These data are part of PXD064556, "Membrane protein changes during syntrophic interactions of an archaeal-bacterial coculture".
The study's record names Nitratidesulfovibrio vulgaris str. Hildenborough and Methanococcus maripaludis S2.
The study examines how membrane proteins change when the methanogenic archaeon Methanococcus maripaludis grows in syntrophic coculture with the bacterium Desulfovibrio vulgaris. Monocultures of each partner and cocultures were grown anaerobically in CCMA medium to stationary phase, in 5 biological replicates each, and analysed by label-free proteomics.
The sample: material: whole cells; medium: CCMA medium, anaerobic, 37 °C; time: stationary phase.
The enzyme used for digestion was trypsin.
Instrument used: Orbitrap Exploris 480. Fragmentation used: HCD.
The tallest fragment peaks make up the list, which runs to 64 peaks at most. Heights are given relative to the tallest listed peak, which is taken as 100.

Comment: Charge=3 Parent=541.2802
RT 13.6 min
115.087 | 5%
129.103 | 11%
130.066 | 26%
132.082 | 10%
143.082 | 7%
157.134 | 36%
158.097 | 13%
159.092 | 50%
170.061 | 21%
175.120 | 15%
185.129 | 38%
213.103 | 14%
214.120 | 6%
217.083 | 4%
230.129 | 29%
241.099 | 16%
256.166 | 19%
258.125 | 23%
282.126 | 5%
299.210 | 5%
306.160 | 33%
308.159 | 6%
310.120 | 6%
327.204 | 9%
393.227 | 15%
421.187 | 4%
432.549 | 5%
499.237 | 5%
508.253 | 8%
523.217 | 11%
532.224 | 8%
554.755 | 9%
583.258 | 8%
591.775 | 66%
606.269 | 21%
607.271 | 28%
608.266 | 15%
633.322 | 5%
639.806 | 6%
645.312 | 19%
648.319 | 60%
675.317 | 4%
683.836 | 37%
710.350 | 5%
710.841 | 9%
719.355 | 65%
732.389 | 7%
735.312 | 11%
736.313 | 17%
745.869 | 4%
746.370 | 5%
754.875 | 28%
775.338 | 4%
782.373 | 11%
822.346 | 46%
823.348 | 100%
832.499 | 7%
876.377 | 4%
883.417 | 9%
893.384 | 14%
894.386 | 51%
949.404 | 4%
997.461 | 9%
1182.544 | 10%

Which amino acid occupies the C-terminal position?
R = arginine.

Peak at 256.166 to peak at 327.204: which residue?
Measured gap 71.038 versus residue mass 71.037: a match to alanine (A).

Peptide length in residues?
Peptide length = 15 residues.

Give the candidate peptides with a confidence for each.
1. LAAALGQNTHHDFAR (confident)

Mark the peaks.
591.78 (y10^2+), 719.36 (y13^2+), 648.32 (y11^2+), 185.13 (b2), 683.84 (y12^2+), 157.13 (a2), 754.88 (y14^2+), 256.17 (b3), 645.31 (y5), 175.12 (y1), 393.23 (y3), 782.37 (y6), 1182.54 (y10), 327.20 (b4), 997.46 (y8), 883.42 (y7), 710.84 (y13-NH3^2+), 554.76 (y9-NH3^2+), 508.25 (y4), 583.26 (y10-NH3^2+), 143.08 (AA internal), 214.12 (AAA internal), 639.81 (y11-NH3^2+), 746.37 (y14-H2O^2+ isotope), 499.24 (y8^2+), 710.35 (y13-H2O^2+), 299.21 (a4), 115.09 (AA-CO internal), 745.87 (y14-H2O^2+), 675.32 (y12-NH3^2+)
Probably mixed in: WASEGQDMR, 2+, precursor 540.24. Ions: 258.13 (b2), 306.16 (y2), 421.19 (y3), 606.27 (y5), 735.31 (y6), 822.35 (y7), 893.38 (y8)